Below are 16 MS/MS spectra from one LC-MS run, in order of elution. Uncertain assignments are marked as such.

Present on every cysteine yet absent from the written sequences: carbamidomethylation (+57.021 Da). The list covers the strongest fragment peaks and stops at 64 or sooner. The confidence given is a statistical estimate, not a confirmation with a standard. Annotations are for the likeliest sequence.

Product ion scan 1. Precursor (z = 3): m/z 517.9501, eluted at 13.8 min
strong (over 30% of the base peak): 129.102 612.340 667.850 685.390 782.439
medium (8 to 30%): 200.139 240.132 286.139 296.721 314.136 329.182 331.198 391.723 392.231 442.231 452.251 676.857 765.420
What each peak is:
y3 331.198
y6 685.390
y7 782.439
y7 2+ 391.723
y11 2+ 612.340
y12 2+ 676.857
b2 200.139
b3 329.182
y1-H2O 129.102
y7-NH3 765.420
y12-H2O 2+ 667.850
int. EPS 314.136
int. KEPS 442.231
int. EKPP 452.251
Proposed peptide: AKEPSEKPPEKPSK
Confidence: fairly confident, 90%
Modified residues: none
Mass error: -1.3 ppm
Bonds covered: 5 of 13

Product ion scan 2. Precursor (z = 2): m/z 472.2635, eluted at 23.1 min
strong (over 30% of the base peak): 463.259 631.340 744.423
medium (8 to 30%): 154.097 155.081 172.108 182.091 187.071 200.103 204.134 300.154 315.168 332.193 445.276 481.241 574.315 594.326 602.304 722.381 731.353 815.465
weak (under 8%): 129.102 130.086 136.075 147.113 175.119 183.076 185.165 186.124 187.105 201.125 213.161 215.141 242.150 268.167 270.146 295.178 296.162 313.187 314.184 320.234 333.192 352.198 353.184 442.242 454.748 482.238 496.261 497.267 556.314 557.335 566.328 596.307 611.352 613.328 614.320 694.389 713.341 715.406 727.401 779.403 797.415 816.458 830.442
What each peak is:
y1 147.113
y2 204.134
y3 332.193
y4 445.276
y5 574.315
y6 631.340
y7 744.423
y8 815.465
b2 200.103
b3 313.187
b8 797.415
y1-H2O 129.102
y1-NH3 130.086
y2-H2O 186.124
y2-NH3 187.105
y3-H2O 314.184
y3-NH3 315.168
y5-H2O 556.314
y6-H2O 613.328
y6-NH3 614.320
y7-NH3 727.401
b2-H2O 182.091
b2-NH3 183.076
b3-H2O 295.178
b3-NH3 296.162
b4-H2O 352.198
b4-NH3 353.184
b5-H2O 481.241
b6-H2O 594.326
b7-H2O 722.381
b8-H2O 779.403
a2 172.108
precursor-H2O 2+ 463.259
int. GE 187.071
int. LQ 242.150
int. LGE 300.154
Proposed peptide: QALGELQGK
Confidence: confident, 99%
Modified residues: none
Mass error: -1.1 ppm
Bonds covered: 8 of 8

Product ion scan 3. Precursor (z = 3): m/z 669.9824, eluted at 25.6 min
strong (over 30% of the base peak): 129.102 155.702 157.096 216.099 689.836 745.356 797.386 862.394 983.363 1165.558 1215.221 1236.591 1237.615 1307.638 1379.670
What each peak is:
y10 1165.558
y11 1236.591
y12 1307.638
y13 2+ 689.836
y15 2+ 797.386
b2 157.096
y14-NH3 2+ 745.356
a2 129.102
int. SQ 216.099
Proposed peptide: GVEESQAAASEKEDLESTK
Confidence: fairly confident, 90%
Modified residues: none
Mass error: -1.3 ppm
Bonds covered: 6 of 18
Protein's organism: Rattus norvegicus

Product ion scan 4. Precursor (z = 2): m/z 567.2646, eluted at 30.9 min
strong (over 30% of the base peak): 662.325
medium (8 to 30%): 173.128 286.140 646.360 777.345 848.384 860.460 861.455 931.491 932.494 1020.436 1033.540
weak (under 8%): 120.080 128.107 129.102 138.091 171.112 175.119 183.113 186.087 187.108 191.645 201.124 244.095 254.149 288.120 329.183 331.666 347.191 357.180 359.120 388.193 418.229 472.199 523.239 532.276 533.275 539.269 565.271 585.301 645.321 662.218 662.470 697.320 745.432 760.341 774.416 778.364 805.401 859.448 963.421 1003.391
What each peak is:
y1 175.119
y4 565.271
y5 662.325
y5 2+ 331.666
y6 777.345
y7 848.384
y8 963.421
y9 1020.436
b2 171.112
b3 286.140
b4 357.180
b5 472.199
a4 329.183
int. GDAD 359.120
imm(F) 120.080
Proposed peptide: LGDADPNFER
Confidence: confident, 99%
Modified residues: none
Mass error: -0.2 ppm
Bonds covered: 7 of 9
Protein's organism: Rattus norvegicus
Likely co-fragmented peptide: VTADVINAAEK/2 at m/z 565.81, with b2 201.124, y3 347.191, y4 418.229, y5 532.276, y8 859.448

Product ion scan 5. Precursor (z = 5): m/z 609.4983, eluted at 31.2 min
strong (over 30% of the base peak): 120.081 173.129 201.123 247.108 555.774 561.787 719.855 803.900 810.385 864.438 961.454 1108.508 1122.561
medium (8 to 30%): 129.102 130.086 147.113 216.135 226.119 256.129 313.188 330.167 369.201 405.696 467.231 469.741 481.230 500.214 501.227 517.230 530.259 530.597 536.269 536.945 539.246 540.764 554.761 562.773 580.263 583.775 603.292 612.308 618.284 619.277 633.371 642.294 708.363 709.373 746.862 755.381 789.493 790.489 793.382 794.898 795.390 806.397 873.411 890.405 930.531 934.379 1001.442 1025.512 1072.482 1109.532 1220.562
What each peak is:
y3 369.201
y6 642.294
y8 810.385
y8 2+ 405.696
y9 2+ 469.741
y10 1025.512
y11 1122.561
y11 2+ 561.787
y12 2+ 612.308
y14 2+ 719.855
y15 2+ 755.381
y16 2+ 803.900
y16 3+ 536.269
y25 3+ 806.397
b2 201.123
b3 330.167
b20 2+ 961.454
y15-NH3 2+ 746.862
y16-H2O 2+ 794.898
y16-NH3 2+ 795.390
a2 173.129
int. SK 216.135
int. PAS 256.129
int. PSK 313.188
imm(F) 120.081
Proposed peptide: SLEPAENVHGAGGAFPASQTPSKPASADGHR
Confidence: fairly confident, 90%
Modified residues: none
Mass error: +0.2 ppm
Bonds covered: 13 of 30
Protein's organism: Rattus norvegicus

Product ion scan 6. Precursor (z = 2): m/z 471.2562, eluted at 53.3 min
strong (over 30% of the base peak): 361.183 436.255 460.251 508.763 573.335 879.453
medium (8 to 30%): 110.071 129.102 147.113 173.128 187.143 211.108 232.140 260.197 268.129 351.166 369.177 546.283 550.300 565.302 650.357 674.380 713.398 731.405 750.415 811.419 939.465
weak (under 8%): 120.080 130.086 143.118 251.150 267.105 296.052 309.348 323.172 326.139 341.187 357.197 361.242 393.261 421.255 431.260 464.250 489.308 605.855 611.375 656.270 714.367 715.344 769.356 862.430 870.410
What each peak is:
y5 573.335
y6 674.380
y7 731.405
b2 211.108
b3 268.129
b4 369.177
y7-H2O 713.398
y7-H2O 2+ 357.197
b4-H2O 351.166
Proposed peptide: [Gln->pyro-Glu]-QVGTDGLLR
Confidence: fairly confident, 90%
Modified residues: cyclisation to pyroglutamate on the N-terminus
Mass error: +0.1 ppm
Bonds covered: 3 of 8
Protein's organism: Rattus norvegicus

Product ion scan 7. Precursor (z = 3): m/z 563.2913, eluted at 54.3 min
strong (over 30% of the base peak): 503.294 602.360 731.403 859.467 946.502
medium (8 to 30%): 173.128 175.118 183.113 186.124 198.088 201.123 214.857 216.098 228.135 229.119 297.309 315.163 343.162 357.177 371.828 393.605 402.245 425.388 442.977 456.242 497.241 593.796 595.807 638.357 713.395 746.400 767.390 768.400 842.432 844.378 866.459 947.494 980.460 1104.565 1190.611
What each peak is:
y1 175.118
y3 402.245
y4 503.294
y5 602.360
y6 731.403
y7 859.467
y8 946.502
y10 1104.565
b2 229.119
b4 357.177
b5 456.242
y6-H2O 713.395
y7-NH3 842.432
a2 201.123
int. QS-H2O 198.088
int. QS 216.098
int. VQ 228.135
int. DGAV 343.162
Proposed peptide: IDGAVQSASQEVTNLR
Confidence: confident, 99%
Modified residues: none
Mass error: -1.0 ppm
Bonds covered: 11 of 15
Protein's organism: Rattus norvegicus

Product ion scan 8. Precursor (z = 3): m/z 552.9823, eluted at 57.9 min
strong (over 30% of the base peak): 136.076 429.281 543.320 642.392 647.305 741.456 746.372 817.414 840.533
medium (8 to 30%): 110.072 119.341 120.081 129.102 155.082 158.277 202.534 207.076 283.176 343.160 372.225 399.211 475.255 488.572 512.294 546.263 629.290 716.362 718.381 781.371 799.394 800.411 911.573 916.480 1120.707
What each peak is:
y4 429.281
y5 543.320
y6 642.392
y7 741.456
y8 840.533
y9 911.573
b4 475.255
b6 647.305
b7 746.372
b8 817.414
b9 916.480
y1-H2O 129.102
b6-H2O 629.290
b8-H2O 799.394
a7 718.381
int. PG 155.082
int. PGK 283.176
int. GDVA 343.160
imm(Y) 136.076
Proposed peptide: TPYLGDVAVVVNPGKK
Confidence: fairly confident, 95%
Modified residues: none
Mass error: +0.2 ppm
Bonds covered: 8 of 15
Protein's organism: Rattus norvegicus

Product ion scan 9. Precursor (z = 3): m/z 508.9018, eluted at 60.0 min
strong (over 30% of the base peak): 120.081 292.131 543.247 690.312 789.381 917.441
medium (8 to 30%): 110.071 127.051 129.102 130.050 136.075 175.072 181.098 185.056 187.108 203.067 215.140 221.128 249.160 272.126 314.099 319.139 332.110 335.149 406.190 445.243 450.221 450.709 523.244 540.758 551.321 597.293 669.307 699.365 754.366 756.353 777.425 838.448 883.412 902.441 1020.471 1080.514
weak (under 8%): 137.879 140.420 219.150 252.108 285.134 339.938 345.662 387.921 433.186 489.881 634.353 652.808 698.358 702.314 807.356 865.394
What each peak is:
y2 335.149
y3 406.190
y4 543.247
y4 2+ 272.126
y5 690.312
y5 2+ 345.662
y6 789.381
y7 917.441
y8 1080.514
y8 2+ 540.758
y9 2+ 597.293
b2 203.067
b3 332.110
y7-NH3 2+ 450.709
y10-H2O 2+ 652.808
b2-H2O 185.056
b3-H2O 314.099
a2 175.072
int. FH 285.134
int. YQ 292.131
imm(H) 110.071
imm(F) 120.081
imm(Y) 136.075
Proposed peptide: DSELYQVFHACR
Confidence: confident, 99%
Modified residues: only the fixed ones
Mass error: +0.6 ppm
Bonds covered: 9 of 11
Protein's organism: Rattus norvegicus

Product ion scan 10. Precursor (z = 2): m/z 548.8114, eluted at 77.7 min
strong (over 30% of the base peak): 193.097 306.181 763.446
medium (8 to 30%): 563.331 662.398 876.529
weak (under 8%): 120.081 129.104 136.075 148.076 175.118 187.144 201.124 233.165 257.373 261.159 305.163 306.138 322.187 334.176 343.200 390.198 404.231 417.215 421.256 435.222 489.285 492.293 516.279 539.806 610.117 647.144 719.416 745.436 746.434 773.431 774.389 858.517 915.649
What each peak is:
y1 175.118
y2 322.187
y5 662.398
y6 763.446
b3 334.176
b4 435.222
y2-NH3 305.163
y6-H2O 745.436
b4-H2O 417.215
a3 306.181
precursor-H2O 2+ 539.806
int. VT 201.124
int. LF-CO 233.165
int. LF 261.159
imm(F) 120.081
imm(Y) 136.075
Proposed peptide: AYVTLNLFR
Confidence: fairly confident, 95%
Modified residues: none
Mass error: +0.5 ppm
Bonds covered: 4 of 8

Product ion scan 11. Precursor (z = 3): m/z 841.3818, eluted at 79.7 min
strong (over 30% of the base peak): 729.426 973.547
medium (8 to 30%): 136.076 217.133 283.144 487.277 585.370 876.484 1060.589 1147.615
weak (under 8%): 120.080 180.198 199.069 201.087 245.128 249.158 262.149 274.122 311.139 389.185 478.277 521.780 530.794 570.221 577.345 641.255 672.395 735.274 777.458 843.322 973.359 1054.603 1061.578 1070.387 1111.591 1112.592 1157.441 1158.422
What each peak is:
y2 262.149
y5 585.370
y6 672.395
y7 729.426
y8 876.484
y9 973.547
y9 2+ 487.277
y10 1060.589
y10 2+ 530.794
y11 1147.615
b2 311.139
b6 641.255
b8 843.322
y2-NH3 245.128
y9-H2O 2+ 478.277
y10-H2O 2+ 521.780
b11-H2O 1070.387
b12-H2O 1157.441
a2 283.144
int. AE 201.087
int. SPFG 389.185
imm(F) 120.080
imm(Y) 136.076
Proposed peptide: YFSGGESDTGSSAESSPFGSPLLSR
Confidence: fairly confident, 90%
Modified residues: none
Mass error: -0.4 ppm
Bonds covered: 11 of 24
Protein's organism: Rattus norvegicus

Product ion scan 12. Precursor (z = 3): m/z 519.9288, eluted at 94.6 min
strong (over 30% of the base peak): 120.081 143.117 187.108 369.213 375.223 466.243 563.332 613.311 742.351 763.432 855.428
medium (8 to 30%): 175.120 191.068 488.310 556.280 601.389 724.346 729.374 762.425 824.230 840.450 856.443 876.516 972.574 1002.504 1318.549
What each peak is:
y1 175.120
y4 466.243
y5 613.311
y6 742.351
y7 855.428
y8 1002.504
b6 556.280
y6-H2O 724.346
a2 143.117
imm(F) 120.081
Proposed peptide: GIAANEFLEFGSFR
Confidence: fairly confident, 90%
Modified residues: none
Mass error: +1.4 ppm
Bonds covered: 6 of 13

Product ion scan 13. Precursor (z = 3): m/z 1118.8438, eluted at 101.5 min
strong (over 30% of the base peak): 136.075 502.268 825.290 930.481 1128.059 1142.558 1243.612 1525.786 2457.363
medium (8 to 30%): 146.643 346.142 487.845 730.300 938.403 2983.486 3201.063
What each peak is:
y5 502.268
y8 930.481
y10 1142.558
y11 1243.612
b7 825.290
int. PM[Oxidation]T 346.142
imm(Y) 136.075
Proposed peptide: SDSYQEDIYPM[Oxidation]TPGTEPALTPDEWLGGVNR
Confidence: tentative, 60%

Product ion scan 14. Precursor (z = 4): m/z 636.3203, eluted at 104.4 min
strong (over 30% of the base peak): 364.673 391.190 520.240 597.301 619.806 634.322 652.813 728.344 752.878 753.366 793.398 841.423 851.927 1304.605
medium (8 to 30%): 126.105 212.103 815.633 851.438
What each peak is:
y3 391.190
y4 520.240
y10 1304.605
y10 2+ 652.813
y14 2+ 851.438
b5 597.301
b6 728.344
b6 2+ 364.673
b7 841.423
b13 2+ 752.878
Proposed peptide: DKPQQMIVQGIHELYELEESR
Confidence: fairly confident, 90%
Modified residues: none
Mass error: -0.5 ppm
Bonds covered: 7 of 20

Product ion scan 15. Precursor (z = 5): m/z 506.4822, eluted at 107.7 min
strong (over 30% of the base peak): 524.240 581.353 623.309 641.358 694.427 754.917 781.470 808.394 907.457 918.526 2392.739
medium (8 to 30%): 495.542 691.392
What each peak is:
y5 581.353
y6 694.427
y7 781.470
y8 918.526
y11 2+ 641.358
y14 2+ 754.917
b5 524.240
b6 623.309
b8 808.394
b9 907.457
Proposed peptide: DASHLVGQVLGAVSYLHSLGIVHR
Confidence: fairly confident, 90%
Modified residues: none
Mass error: +3.4 ppm
Bonds covered: 10 of 23
Protein's organism: Rattus norvegicus

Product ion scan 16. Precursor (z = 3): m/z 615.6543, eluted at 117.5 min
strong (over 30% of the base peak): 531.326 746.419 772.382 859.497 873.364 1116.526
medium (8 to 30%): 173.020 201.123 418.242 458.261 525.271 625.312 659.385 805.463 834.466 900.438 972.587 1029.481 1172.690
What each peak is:
y4 418.242
y5 531.326
y6 659.385
y7 746.419
y8 859.497
y9 972.587
b8 873.364
int. LS 201.123
Proposed peptide: EAM[Oxidation]DPIAELLSQLSGVR
Confidence: fairly confident, 90%
Modified residues: oxidation on M3
Mass error: +3.3 ppm
Bonds covered: 6 of 16

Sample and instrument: Origin (species): Rattus norvegicus. Cleaved with trypsin. Which instrument and fragmentation? Orbitrap Exploris 480 and HCD.